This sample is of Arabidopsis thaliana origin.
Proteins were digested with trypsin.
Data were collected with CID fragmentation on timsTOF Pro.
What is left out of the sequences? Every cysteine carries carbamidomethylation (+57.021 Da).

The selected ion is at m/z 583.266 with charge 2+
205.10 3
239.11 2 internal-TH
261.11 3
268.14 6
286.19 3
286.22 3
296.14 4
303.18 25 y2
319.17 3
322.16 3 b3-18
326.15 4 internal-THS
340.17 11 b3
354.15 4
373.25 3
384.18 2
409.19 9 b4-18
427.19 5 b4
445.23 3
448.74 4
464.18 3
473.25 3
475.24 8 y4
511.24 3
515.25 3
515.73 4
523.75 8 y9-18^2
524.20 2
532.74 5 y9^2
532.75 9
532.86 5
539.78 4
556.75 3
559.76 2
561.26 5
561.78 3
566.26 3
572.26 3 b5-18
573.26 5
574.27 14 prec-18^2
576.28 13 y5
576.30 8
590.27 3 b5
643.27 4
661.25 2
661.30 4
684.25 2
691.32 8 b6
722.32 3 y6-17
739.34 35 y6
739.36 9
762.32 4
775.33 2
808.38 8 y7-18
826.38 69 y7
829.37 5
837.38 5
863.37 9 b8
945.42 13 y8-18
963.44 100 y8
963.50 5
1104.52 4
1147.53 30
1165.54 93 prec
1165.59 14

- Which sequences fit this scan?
  TTHSYTGDQR - 99%

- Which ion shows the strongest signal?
  The identity of the m/z 963.44 peak is y8: the last 8 residues (HSYTGDQR), charge 1+.

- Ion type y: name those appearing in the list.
  y2, y4, y5, y6, y7, y8 and y9.

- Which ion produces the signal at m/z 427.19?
  Ion b4 is the peak at m/z 427.19: the first 4 residues (TTHS), charge 1+.